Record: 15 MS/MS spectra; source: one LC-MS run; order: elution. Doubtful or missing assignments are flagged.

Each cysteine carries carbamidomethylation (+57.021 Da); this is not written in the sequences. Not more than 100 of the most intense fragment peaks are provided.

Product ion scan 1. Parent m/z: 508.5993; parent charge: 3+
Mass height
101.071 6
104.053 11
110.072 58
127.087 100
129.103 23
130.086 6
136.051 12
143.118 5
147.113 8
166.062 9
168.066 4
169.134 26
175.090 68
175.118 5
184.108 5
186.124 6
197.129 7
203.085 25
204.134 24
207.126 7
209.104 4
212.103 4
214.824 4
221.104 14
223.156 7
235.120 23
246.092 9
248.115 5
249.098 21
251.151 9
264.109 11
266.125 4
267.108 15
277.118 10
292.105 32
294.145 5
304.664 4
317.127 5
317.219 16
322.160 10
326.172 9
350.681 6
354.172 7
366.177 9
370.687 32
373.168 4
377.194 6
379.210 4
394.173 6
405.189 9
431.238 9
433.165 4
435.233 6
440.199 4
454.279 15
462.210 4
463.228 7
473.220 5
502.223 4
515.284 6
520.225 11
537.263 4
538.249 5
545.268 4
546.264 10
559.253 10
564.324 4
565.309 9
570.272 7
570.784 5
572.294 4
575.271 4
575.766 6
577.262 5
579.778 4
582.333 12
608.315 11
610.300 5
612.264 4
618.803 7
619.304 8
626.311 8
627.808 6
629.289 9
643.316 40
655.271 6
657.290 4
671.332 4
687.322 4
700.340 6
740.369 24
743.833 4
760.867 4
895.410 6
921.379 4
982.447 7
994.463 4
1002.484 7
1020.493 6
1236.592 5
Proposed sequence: not identified
Observed mass: 1522.776 Da

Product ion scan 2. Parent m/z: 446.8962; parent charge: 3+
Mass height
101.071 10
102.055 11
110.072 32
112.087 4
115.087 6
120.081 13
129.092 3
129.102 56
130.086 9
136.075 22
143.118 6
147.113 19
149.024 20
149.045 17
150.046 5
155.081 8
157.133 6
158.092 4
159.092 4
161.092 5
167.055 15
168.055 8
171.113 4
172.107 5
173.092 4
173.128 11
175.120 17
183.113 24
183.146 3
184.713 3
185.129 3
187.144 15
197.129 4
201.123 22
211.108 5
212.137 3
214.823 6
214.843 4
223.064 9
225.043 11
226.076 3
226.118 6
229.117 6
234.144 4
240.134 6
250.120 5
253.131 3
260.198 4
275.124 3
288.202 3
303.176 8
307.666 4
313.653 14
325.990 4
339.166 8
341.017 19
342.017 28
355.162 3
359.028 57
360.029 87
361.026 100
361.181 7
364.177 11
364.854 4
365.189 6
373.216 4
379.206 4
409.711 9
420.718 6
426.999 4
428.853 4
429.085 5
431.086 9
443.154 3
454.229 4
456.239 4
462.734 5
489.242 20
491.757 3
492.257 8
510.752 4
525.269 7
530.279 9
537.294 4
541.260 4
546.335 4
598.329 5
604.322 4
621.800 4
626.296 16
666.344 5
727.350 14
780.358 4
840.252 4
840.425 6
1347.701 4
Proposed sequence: LDLHM[Oxidation]LTHQSK (0.45)
Observed mass: 1337.667 Da
Matched peaks: {"Imm-Q": 101.071, "Imm-H": 110.072, "y_1-H2O": 129.102, "y_1-NH3": 130.086, "y_1": 147.113, "y_3-NH3 2+": 173.092, "a_2": 201.123, "b_2-H2O": 211.108, "b_2": 229.117, "y_2": 234.144, "b_4 2+": 240.134, "b_5 2+": 313.653, "b_7 2+": 420.718, "b_8 2+": 489.242, "b_5": 626.296, "b_7": 840.425}

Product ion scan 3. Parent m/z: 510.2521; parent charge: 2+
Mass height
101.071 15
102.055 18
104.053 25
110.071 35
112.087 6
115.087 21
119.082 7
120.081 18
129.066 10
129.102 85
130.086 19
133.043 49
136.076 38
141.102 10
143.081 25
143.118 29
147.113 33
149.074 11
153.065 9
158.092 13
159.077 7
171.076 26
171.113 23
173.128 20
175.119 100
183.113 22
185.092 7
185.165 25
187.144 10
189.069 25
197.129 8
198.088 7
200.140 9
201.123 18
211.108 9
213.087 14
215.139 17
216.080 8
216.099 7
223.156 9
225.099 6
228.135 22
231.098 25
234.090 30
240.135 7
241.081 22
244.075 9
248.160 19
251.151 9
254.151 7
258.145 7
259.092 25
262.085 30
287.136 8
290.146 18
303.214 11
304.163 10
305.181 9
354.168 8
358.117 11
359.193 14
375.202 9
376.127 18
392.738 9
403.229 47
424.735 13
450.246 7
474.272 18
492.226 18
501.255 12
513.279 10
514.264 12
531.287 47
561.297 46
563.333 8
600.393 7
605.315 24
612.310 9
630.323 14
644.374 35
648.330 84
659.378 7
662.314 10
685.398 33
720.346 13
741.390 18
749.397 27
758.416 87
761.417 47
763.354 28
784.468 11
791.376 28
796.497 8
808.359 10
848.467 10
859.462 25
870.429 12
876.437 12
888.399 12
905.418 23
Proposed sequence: EELSSAVER (0.99)
Bond coverage: 7 of 8
Observed mass: 1018.490 Da
Matched peaks: {"a_1": 102.055, "Imm-R-NH3": 112.087, "y_1-NH3": 158.092, "y_1": 175.119, "a_2": 231.098, "int(SAV-H2O)": 240.135, "b_2-H2O": 241.081, "int(SAV)": 258.145, "b_2": 259.092, "y_2-NH3": 287.136, "y_2": 304.163, "b_3-H2O": 354.168, "int(LSSA)": 359.193, "y_3": 403.229, "y_4": 474.272, "y_5": 561.297, "y_6-H2O": 630.323, "y_6": 648.330, "y_7": 761.417}

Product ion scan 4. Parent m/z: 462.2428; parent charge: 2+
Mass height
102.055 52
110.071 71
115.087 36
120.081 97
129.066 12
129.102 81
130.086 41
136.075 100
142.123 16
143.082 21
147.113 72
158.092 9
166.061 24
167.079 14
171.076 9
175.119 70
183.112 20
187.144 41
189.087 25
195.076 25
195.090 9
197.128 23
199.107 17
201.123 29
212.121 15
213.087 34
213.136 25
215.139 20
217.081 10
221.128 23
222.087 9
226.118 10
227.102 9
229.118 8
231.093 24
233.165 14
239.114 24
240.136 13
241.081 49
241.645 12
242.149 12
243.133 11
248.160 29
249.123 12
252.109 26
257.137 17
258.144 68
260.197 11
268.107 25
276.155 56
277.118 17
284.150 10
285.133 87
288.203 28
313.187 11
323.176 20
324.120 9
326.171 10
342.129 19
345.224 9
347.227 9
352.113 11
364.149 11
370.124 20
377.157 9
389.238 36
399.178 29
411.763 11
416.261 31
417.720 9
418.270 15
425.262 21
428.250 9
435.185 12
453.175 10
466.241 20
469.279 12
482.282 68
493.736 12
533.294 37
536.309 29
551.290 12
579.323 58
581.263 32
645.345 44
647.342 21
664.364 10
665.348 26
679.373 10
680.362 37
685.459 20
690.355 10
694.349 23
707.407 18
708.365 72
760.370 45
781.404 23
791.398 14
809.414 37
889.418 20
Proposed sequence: AATFDAVTK (0.95)
Bond coverage: 7 of 8
Observed mass: 922.471 Da
Matched peaks: {"a_2": 115.087, "Imm-F": 120.081, "y_1-H2O": 129.102, "y_1-NH3": 130.086, "b_2": 143.082, "y_1": 147.113, "y_4-NH3 2+": 201.123, "b_3-H2O": 226.118, "y_2": 248.160, "y_5-H2O 2+": 258.144, "y_3": 347.227, "int(TFD)": 364.149, "y_8-H2O 2+": 417.720, "y_4": 418.270, "int(ATFD)": 435.185, "y_5": 533.294, "y_6": 680.362, "y_7": 781.404}
Another precursor seems to contribute: FHNPEDYGHLR (3+, m/z 462.22): y_1 175.119, b_2 285.133, y_2 288.203, b_3 399.178, y_3 425.262, y_4 482.282, y_5 645.345, y_6 760.370, y_7 889.418

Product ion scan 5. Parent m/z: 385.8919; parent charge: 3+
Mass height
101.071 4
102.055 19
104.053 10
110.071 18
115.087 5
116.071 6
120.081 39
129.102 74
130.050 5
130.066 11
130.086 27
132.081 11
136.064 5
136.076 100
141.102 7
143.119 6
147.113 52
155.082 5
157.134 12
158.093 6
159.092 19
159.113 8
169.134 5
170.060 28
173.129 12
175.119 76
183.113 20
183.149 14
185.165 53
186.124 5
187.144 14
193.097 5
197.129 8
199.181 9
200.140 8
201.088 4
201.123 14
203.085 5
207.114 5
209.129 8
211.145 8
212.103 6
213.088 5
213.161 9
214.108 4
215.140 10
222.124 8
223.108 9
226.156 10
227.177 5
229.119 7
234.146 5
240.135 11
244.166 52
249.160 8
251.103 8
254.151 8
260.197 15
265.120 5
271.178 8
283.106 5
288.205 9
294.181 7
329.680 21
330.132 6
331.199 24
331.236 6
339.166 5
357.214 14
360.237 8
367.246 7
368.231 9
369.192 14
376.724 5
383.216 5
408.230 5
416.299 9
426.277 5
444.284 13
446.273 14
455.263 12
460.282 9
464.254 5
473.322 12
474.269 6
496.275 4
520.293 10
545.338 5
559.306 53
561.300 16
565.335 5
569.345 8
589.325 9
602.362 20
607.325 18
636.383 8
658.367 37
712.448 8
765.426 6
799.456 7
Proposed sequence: VKEPLEEAIK (0.90)
Bond coverage: 6 of 9
Observed mass: 1154.654 Da
Matched peaks: {"Imm-E": 102.055, "y_1-H2O": 129.102, "y_1-NH3": 130.086, "y_1": 147.113, "b_2-NH3": 211.145, "y_4-NH3 2+": 222.124, "y_2": 260.197, "y_3": 331.236, "b_3": 357.214, "y_4": 460.282, "b_9-H2O 2+": 496.275, "y_9-NH3 2+": 520.293, "y_5": 589.325, "y_7": 799.456}

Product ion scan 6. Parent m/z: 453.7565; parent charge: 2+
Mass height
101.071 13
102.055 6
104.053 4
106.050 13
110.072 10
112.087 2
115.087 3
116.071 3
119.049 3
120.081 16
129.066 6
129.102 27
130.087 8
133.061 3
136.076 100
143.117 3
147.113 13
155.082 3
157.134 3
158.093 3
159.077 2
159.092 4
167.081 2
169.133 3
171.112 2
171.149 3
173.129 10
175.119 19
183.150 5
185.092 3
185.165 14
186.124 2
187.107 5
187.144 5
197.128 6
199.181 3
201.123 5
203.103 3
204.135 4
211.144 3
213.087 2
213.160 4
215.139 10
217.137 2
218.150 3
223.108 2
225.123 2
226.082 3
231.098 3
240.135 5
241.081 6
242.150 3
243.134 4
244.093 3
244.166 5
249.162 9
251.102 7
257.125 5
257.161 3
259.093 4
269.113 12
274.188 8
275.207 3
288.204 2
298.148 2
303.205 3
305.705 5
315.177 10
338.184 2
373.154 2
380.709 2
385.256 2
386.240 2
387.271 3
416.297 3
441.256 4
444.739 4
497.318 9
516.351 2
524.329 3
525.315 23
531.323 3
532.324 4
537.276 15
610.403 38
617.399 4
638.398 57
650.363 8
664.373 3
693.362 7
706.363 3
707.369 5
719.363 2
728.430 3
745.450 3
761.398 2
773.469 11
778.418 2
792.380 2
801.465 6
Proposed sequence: unidentified
Observed mass: 905.498 Da

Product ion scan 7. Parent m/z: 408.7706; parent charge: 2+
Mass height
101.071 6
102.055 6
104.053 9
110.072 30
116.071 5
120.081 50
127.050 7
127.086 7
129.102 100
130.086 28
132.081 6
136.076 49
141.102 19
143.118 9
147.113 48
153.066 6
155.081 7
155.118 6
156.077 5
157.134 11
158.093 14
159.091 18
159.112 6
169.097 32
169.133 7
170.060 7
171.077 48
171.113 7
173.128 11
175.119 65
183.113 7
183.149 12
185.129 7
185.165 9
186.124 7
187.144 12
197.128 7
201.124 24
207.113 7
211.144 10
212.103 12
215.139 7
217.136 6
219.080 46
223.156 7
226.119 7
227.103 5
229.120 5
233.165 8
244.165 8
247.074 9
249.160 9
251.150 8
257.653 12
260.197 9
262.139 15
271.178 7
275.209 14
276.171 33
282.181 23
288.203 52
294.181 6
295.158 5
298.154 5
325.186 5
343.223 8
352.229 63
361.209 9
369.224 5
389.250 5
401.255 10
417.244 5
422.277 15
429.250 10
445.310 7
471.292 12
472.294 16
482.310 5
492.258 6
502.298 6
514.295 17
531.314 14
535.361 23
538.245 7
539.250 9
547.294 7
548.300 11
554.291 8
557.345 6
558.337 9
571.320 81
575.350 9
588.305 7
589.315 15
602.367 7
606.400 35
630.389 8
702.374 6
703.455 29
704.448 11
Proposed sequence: LPAIFKK (0.90)
Bond coverage: 6 of 6
Observed mass: 815.527 Da
Matched peaks: {"Imm-F": 120.081, "y_1-H2O": 129.102, "y_1-NH3": 130.086, "y_1": 147.113, "a_2": 183.149, "b_2": 211.144, "y_2": 275.209, "b_3": 282.181, "y_6 2+": 352.229, "y_3": 422.277, "int(PAIF)": 429.250, "y_4": 535.361, "int(PAIFK)": 557.345, "y_5": 606.400, "y_6": 703.455}

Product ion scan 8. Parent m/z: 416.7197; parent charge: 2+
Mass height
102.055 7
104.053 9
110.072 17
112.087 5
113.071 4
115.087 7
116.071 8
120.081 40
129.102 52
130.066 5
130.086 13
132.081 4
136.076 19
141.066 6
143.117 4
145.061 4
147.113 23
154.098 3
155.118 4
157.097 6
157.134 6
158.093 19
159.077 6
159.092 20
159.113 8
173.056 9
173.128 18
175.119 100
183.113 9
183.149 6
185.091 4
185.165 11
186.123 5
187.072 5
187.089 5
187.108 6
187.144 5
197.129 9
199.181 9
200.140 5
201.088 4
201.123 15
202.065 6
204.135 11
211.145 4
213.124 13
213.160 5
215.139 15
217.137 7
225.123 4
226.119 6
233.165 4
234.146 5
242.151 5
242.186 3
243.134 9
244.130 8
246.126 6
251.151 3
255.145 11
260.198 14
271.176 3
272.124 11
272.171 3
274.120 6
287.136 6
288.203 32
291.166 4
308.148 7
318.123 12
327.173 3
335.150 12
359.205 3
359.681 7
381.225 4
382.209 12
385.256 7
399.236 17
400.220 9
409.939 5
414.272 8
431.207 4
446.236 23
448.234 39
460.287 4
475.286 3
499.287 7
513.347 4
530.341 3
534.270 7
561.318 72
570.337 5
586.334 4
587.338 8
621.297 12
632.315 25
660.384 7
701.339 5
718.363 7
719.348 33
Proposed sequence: ISWSSPR (0.95)
Bond coverage: 6 of 6
Observed mass: 831.425 Da
Matched peaks: {"Imm-R-NH3": 112.087, "y_1-NH3": 158.093, "Imm-W": 159.092, "a_2": 173.128, "y_1": 175.119, "b_2-H2O": 183.113, "b_2": 201.123, "y_2-NH3": 255.145, "int(SSP)": 272.124, "y_2": 272.171, "y_5-NH3 2+": 308.148, "y_3": 359.205, "y_4": 446.236, "y_5": 632.315, "y_6-H2O": 701.339, "y_6": 719.348}

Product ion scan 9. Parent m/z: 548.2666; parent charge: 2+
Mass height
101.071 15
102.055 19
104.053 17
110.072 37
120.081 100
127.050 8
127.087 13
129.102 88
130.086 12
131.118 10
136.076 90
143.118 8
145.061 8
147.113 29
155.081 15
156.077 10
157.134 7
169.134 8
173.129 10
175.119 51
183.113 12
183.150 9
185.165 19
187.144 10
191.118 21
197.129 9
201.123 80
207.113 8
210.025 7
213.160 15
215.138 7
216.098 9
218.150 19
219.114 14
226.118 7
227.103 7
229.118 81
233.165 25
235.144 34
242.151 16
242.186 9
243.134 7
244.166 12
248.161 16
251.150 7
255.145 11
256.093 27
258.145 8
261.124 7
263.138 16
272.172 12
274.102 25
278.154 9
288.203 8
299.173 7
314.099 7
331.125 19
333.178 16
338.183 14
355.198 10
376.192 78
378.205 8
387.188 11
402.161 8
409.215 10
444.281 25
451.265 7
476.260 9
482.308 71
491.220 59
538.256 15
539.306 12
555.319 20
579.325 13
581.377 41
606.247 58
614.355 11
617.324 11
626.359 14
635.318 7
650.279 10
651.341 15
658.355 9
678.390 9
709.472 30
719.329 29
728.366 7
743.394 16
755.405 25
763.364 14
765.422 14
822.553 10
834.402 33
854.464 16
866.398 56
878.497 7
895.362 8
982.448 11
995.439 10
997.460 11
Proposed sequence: LDSEIEAYR (0.90)
Bond coverage: 6 of 8
Observed mass: 1094.519 Da
Matched peaks: {"Imm-E": 102.055, "Imm-Y": 136.076, "y_1": 175.119, "a_2": 201.123, "b_2": 229.118, "y_4-NH3 2+": 261.124, "y_2": 338.183, "y_3": 409.215, "y_5": 651.341, "y_6-NH3": 763.364, "y_8": 982.448}

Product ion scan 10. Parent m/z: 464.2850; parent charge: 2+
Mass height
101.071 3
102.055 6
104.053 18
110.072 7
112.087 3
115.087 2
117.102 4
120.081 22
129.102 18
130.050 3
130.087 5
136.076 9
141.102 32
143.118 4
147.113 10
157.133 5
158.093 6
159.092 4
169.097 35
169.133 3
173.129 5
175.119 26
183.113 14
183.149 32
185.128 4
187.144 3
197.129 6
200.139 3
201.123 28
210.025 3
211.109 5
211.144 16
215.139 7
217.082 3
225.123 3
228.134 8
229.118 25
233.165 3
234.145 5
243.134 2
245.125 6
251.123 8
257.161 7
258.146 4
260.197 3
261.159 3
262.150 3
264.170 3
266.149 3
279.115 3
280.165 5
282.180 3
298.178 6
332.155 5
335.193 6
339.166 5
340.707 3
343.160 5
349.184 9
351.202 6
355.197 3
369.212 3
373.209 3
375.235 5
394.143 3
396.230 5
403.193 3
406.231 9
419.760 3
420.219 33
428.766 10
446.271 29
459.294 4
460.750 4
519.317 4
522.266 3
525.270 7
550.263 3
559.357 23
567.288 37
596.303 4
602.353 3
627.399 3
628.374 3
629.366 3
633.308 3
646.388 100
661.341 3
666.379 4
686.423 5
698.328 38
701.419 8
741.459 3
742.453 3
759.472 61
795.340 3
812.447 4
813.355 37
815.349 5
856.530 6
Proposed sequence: unknown
Observed mass: 926.555 Da

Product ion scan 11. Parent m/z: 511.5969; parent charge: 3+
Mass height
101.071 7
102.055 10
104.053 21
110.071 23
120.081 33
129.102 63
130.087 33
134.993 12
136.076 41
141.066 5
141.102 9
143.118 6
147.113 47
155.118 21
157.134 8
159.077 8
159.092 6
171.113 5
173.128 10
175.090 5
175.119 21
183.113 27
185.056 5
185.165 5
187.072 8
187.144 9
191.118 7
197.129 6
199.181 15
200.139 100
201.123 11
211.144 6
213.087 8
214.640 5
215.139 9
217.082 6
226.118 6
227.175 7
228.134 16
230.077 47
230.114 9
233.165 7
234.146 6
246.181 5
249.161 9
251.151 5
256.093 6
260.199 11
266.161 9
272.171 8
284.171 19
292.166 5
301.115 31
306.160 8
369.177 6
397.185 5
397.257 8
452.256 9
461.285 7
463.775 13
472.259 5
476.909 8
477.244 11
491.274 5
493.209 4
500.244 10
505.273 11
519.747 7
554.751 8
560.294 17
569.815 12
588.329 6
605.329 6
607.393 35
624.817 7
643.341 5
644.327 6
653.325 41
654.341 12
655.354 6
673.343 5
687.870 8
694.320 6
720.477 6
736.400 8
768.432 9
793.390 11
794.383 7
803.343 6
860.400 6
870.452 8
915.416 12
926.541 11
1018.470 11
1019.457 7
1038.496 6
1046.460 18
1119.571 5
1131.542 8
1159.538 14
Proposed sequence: NLGESEIRENMLK (0.90)
Bond coverage: 7 of 12
Observed mass: 1531.769 Da
Matched peaks: {"Imm-E": 102.055, "Imm-M": 104.053, "y_1-H2O": 129.102, "y_1-NH3": 130.087, "y_1": 147.113, "a_2": 200.139, "b_2": 228.134, "y_2": 260.199, "y_7 2+": 452.256, "y_4": 505.273, "y_9 2+": 560.294, "y_10 2+": 624.817, "y_11-H2O 2+": 644.327, "y_11 2+": 653.325, "y_9": 1119.571}

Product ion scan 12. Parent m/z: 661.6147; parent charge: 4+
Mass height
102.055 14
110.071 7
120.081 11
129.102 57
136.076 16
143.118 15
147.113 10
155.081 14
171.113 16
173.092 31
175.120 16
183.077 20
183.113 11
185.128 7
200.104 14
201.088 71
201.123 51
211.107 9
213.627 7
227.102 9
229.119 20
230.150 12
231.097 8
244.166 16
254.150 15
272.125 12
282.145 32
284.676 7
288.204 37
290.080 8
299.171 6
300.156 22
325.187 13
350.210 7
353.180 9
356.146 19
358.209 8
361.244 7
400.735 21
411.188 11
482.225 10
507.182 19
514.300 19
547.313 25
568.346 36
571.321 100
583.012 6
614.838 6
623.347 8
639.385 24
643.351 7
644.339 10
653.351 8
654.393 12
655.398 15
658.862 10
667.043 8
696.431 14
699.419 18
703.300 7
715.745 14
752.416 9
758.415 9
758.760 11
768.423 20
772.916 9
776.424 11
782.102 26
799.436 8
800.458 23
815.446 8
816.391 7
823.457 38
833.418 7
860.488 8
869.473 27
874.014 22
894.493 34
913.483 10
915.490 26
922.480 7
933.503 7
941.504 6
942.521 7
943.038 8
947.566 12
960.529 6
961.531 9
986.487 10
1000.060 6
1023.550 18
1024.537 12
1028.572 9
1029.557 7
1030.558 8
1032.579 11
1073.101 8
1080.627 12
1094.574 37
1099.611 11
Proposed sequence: no reliable match
Observed mass: 2642.430 Da
A peptide near this m/z would explain some peaks: EVAEAYLGETIK (2+, m/z 661.84): y_1 147.113, b_2 229.119, b_3 300.156, y_3 361.244, y_5 547.313, y_7 823.457, y_8 894.493, y_10 1094.574

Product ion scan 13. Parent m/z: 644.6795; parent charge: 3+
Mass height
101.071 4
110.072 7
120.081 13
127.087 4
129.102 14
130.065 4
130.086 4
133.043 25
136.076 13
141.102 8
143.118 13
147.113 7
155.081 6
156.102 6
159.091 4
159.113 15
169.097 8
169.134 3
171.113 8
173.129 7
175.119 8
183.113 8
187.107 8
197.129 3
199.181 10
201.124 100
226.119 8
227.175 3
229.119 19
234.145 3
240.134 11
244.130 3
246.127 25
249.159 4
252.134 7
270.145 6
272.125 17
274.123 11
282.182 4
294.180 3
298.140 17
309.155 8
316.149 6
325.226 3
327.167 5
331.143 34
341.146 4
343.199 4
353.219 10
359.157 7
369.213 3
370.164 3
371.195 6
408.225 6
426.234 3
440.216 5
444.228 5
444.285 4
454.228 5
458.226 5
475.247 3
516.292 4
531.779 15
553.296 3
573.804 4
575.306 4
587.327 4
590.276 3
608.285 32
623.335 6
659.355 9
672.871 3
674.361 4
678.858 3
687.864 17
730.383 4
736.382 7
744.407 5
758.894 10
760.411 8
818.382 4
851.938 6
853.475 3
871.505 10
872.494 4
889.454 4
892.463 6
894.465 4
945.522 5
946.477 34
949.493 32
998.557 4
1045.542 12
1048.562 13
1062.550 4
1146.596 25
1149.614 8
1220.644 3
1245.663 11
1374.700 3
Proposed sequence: unknown
Observed mass: 1931.017 Da

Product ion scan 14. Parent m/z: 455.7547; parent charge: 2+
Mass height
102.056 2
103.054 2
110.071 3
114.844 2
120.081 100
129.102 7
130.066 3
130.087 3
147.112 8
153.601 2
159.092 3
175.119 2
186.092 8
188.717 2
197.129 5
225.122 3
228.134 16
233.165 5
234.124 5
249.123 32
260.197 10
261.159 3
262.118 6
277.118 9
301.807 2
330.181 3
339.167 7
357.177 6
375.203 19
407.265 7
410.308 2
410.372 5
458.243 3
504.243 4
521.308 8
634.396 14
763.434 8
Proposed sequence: FEINFIK (0.95)
Bond coverage: 6 of 6
Observed mass: 909.495 Da
Matched peaks: {"Imm-E": 102.056, "Imm-F": 120.081, "y_1-H2O": 129.102, "y_1-NH3": 130.087, "y_1": 147.112, "int(IN)": 228.134, "int(NF-CO)": 234.124, "a_2": 249.123, "y_2": 260.197, "y_4 2+": 261.159, "int(NF)": 262.118, "b_2": 277.118, "int(EIN-H2O)": 339.167, "int(EIN)": 357.177, "int(INF)": 375.203, "y_3": 407.265, "b_4": 504.243, "y_4": 521.308, "y_5": 634.396, "y_6": 763.434}

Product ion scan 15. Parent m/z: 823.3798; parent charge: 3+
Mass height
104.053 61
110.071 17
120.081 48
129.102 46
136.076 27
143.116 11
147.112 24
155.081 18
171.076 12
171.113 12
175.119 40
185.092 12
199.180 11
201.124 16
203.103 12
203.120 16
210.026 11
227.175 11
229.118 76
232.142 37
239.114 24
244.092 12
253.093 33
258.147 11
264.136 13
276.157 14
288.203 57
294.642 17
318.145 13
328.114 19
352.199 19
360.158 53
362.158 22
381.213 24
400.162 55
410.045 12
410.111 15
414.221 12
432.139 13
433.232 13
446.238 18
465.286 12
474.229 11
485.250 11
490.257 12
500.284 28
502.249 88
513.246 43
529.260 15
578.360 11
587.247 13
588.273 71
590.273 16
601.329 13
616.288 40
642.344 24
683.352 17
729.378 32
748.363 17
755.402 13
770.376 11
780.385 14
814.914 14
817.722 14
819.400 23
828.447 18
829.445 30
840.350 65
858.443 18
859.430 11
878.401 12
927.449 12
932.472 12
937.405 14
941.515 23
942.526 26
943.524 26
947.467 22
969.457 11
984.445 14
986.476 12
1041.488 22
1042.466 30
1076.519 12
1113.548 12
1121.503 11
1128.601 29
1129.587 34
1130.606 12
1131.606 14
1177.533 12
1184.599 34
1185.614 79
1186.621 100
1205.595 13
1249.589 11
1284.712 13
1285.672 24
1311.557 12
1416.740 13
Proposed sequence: DHFLPDDPPSVATDQTLTPDMR (0.75)
Observed mass: 2467.118 Da
Matched peaks: {"Imm-M": 104.053, "Imm-H": 110.071, "Imm-F": 120.081, "y_1": 175.119, "b_2": 253.093, "int(SVA)": 258.147, "int(PDD)": 328.114, "int(PPSV)": 381.213, "b_3": 400.162, "a_4": 485.250, "b_4": 513.246, "y_11-NH3 2+": 616.288, "precursor-NH3 3+": 817.722, "b_7": 840.350, "b_8": 937.405, "y_18-H2O 2+": 969.457, "y_9": 1076.519, "b_10": 1121.503}

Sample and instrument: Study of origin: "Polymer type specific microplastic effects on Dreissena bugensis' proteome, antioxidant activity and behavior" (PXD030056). In terms of species, the sample is from Dreissena rostriformis bugensis. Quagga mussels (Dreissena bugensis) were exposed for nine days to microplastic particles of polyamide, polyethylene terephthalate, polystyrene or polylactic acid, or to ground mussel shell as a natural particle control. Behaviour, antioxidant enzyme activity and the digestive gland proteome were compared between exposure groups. Protease used: trypsin. The spectra were recorded on Q Exactive HF-X.